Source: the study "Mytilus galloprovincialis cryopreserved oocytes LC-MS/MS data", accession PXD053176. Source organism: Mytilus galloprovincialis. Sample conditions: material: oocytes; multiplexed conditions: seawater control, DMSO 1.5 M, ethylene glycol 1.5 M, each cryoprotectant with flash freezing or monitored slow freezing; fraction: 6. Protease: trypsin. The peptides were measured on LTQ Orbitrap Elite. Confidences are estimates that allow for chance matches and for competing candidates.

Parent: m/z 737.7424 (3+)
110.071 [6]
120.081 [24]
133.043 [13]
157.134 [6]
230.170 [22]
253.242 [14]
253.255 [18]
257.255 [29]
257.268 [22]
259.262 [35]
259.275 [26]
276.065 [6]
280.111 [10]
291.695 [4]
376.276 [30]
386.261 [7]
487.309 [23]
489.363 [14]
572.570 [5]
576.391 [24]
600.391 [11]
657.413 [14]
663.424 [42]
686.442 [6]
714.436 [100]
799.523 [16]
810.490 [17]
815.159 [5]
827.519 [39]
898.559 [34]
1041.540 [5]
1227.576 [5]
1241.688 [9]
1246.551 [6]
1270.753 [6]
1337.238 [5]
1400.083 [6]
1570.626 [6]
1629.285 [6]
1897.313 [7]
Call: [TMT6plex]-GVTLGGLALDDC[Carbamidomethyl]FSSLK[TMT6plex] [99%]
Modified residues: a TMT 6/10/11-plex tag on the N-terminus, carbamidomethylation on C12 and a TMT 6/10/11-plex tag on K17; Error: +1.4 ppm; Intensity explained: 66%; Cleavages seen: 13 of 16; Protein match: Receptor ligand binding region domain-containing protein (MGAL_10B066562, A0A8B6ECP3); Protein positions: 509-525
Ions assigned: 120.081 imm(F), 133.043 imm(C(cam)), 230.170 cleaved tag, 276.065 DC[Carbamidomethyl] internal, 376.276 y(1), 386.261 b(2), 487.309 b(3), 489.363 y(2), 576.391 y(3), 600.391 b(4), 657.413 b(5), 663.424 y(4), 686.442 a(6), 714.436 b(6), 799.523 a(7), 810.490 y(5), 827.519 b(7), 898.559 b(8), 1241.688 b(11)